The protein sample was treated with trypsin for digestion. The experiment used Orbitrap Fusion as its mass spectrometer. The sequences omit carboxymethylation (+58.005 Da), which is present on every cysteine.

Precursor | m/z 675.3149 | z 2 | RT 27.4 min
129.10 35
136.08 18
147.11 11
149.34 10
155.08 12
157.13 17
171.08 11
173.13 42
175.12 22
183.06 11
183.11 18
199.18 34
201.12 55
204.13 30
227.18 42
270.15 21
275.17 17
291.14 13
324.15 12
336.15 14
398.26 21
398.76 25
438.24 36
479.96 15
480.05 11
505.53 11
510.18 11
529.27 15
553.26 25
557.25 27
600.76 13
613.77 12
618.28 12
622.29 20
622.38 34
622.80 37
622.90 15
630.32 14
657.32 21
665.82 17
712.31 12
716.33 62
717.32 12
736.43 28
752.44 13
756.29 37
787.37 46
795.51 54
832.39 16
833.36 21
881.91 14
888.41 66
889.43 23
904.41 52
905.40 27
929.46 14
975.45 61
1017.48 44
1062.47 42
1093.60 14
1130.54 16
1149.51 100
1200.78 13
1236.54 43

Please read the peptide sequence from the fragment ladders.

With a charge of 2+, the precursor at m/z 675.3149 amounts to 1348.615 Da as a neutral molecule.

The y ions, taken from the C-terminus, build up from water plus a proton (19.018):
y1 147.11: +128.09 = K
y2 204.13: +57.02 = G
y3 275.17: +71.04 = A
y4 438.24: +163.07 = Y
y5 553.26: +115.02 = D
y6 716.33: +163.07 = Y
y7 787.37: +71.04 = A
y8 888.41: +101.04 = T
y9 975.45: +87.04 = S
y10 1062.47: +87.02 = S
y11 1149.51: +87.04 = S
y12 1236.54: +87.03 = S
Intact peptide (MH+) less the final y ion: 113.08 = L/I

Peptide: LSSSSTAYDYAGK | calculated mass: 1348.615 Da. The mass differences alone cannot distinguish L from I.

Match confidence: 99%
Matched peaks: y1 147.11; y2 204.13; y3 275.17; y4 438.24; y5 553.26; y6 716.33; y7 787.37; y8 888.41; y9 975.45; y10 1062.47; y11 1149.51; y12 1236.54; b2 201.12; y1-H2O 129.10; b2-H2O 183.11; b3-H2O 270.15; a2 173.13; internal TAY 336.15; Y immonium 136.08